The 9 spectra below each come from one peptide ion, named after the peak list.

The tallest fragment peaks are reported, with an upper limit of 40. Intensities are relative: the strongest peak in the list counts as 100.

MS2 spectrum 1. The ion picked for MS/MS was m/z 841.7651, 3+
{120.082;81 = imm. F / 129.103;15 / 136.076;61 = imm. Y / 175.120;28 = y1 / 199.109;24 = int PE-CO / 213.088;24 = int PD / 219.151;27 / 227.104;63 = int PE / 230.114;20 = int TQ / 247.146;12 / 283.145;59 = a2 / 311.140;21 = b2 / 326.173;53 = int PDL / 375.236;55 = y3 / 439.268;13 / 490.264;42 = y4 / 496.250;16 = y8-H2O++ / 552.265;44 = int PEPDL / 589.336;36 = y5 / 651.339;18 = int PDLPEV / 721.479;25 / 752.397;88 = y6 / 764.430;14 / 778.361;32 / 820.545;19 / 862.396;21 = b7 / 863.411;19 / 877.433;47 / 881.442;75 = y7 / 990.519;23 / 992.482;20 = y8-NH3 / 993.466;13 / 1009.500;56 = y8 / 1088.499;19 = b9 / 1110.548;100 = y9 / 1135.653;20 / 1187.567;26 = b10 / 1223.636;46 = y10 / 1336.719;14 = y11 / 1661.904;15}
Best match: YFPEPDLPEVILTQEYVDSIR (0.99)
Formula: C117H175N25O37
Precursor error: +6.1 ppm
Protein match: Glutamyl-tRNA(Gln) amidotransferase subunit B, chloroplastic/mitochondrial (GATB, Q9FV81)
Location: 344-364
Precursor neutral mass: 2522.273 Da

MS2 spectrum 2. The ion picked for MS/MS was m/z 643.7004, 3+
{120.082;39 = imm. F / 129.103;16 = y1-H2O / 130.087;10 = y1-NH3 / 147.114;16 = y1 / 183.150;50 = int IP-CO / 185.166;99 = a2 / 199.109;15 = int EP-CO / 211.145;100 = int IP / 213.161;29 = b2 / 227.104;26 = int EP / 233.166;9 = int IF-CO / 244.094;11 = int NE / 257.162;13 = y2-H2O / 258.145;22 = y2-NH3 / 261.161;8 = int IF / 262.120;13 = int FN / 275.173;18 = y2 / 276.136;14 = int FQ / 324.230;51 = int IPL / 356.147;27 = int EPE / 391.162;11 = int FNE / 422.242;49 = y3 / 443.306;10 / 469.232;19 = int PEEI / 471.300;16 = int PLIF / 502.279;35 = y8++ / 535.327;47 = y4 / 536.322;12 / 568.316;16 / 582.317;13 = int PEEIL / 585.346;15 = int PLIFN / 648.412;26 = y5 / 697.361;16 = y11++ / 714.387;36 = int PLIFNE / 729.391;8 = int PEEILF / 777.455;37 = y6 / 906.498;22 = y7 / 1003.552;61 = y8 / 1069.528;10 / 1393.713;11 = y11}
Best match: VIPLIFNEPEEILFQK (0.99)
Formula: C93H145N19O25
Precursor error: +7.0 ppm
Precursor neutral mass: 1928.079 Da

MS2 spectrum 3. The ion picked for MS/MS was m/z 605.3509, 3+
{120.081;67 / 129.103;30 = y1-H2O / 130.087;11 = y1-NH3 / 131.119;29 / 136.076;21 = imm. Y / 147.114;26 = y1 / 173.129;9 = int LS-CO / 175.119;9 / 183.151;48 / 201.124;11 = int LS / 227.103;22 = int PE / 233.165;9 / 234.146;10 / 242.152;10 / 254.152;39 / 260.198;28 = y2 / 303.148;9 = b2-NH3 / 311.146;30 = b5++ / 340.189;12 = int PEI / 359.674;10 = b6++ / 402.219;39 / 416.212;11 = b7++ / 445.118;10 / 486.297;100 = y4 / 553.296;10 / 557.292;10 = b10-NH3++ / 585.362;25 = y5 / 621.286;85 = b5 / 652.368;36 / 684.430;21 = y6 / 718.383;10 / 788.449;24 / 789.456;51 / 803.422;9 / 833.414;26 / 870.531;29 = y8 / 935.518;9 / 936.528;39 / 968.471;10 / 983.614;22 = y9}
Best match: YRPGM[+15.9949]PILSVVVPEIK (0.99)
Formula: C84H140N20O22S
Precursor error: +7.5 ppm
Protein match: Pyruvate kinase (AXX17_At5g55530, A0A178UH02)
Location: 402-417
Precursor neutral mass: 1813.031 Da

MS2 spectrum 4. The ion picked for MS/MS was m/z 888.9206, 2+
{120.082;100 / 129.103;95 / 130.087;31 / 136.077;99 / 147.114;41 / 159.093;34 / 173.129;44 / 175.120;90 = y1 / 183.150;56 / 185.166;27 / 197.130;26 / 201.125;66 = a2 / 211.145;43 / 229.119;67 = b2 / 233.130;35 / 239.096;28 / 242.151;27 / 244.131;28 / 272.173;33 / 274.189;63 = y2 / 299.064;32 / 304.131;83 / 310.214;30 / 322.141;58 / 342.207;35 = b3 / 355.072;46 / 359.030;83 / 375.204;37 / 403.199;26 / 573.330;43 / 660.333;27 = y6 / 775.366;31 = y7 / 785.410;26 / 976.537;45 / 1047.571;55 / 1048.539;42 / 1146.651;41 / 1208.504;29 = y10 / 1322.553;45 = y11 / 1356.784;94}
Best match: DLLLNC[+57.0215]C[+57.0215]IDEAADVR (0.99)
Formula: C72H121N21O27S2
Precursor error: +4.7 ppm
Precursor neutral mass: 1775.827 Da

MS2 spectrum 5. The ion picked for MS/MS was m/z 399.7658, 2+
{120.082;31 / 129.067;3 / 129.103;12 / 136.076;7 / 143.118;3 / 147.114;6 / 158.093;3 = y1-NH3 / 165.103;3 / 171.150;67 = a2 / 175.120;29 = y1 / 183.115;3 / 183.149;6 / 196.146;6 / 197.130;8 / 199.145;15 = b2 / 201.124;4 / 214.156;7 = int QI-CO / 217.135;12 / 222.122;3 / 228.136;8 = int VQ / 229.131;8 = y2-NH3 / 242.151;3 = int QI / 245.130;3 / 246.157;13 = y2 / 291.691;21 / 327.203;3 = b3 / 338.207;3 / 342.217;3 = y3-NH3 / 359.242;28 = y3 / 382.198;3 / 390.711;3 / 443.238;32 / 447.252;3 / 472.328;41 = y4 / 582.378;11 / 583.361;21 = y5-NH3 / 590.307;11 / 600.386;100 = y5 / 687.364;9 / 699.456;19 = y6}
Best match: VVQILAR (0.99)
Formula: C36H67N11O9
Precursor error: +5.9 ppm
Precursor neutral mass: 797.517 Da

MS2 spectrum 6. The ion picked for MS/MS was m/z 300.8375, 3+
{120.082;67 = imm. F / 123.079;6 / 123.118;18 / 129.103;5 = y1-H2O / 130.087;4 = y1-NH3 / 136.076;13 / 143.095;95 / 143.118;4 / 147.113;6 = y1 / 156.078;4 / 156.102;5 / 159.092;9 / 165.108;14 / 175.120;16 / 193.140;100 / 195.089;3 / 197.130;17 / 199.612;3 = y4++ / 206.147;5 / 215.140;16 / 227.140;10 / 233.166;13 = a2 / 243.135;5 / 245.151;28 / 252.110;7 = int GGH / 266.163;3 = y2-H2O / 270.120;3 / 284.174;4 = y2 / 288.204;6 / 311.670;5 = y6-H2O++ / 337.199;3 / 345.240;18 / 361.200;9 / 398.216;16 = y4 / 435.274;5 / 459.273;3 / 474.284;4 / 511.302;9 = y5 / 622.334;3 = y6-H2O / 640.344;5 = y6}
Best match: FIELGGHK (0.99)
Formula: C42H65N11O11
Precursor error: +4.6 ppm
Precursor neutral mass: 899.491 Da

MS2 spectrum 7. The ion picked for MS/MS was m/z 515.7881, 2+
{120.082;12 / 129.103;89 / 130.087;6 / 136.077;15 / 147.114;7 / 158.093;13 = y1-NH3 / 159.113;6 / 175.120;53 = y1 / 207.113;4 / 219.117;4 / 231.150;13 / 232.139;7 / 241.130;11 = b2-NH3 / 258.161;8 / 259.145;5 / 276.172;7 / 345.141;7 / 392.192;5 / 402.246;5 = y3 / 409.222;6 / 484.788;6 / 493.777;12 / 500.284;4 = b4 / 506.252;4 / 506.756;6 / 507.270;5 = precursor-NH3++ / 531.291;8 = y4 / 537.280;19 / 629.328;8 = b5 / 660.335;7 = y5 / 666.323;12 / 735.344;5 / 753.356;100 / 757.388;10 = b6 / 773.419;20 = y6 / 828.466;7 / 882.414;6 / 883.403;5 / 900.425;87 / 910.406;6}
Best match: TRLEEQVR (0.99)
Formula: C42H75N15O15
Precursor error: +4.8 ppm
Precursor neutral mass: 1029.562 Da

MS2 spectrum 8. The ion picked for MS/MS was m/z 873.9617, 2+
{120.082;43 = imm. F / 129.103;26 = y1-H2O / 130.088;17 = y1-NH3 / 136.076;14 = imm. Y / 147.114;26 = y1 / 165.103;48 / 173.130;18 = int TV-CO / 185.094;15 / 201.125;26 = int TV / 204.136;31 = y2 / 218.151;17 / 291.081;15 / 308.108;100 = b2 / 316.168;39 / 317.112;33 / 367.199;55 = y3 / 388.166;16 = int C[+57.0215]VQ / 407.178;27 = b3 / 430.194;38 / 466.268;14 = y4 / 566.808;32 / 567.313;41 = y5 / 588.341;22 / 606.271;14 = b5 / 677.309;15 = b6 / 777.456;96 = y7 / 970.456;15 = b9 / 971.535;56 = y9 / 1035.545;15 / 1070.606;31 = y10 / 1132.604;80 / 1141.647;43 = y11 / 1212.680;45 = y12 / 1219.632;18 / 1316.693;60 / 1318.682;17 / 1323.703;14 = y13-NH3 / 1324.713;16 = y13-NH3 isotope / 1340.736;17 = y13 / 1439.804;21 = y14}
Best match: FC[+57.0215]VQAAVGHPLTVYGK (0.99)
Formula: C80H123N21O21S
Precursor error: +9.5 ppm
Precursor neutral mass: 1745.909 Da

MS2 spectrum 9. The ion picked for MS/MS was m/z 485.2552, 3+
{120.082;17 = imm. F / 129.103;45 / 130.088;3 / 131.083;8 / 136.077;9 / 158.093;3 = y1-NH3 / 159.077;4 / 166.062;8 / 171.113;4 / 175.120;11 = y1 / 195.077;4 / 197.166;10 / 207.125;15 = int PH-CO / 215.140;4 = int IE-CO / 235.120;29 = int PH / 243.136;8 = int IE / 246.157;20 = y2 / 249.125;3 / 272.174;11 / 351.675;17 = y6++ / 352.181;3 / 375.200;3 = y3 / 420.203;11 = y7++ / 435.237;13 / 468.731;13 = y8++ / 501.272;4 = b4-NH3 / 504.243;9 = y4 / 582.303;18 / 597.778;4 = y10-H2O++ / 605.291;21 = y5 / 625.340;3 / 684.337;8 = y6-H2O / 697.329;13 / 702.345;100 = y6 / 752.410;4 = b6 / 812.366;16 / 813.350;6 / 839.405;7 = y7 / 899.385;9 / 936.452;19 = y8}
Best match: KIEFPHPTEEAR (0.99)
Formula: C65H100N18O20
Precursor error: +5.3 ppm
Precursor neutral mass: 1452.744 Da

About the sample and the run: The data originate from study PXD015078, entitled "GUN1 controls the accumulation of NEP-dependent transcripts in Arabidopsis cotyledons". Sample from Arabidopsis thaliana. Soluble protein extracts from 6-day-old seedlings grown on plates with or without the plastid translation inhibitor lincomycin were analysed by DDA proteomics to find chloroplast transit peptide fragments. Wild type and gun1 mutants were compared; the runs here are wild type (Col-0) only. Peptides were generated by digestion with trypsin. For these measurements the instrument was Q Exactive.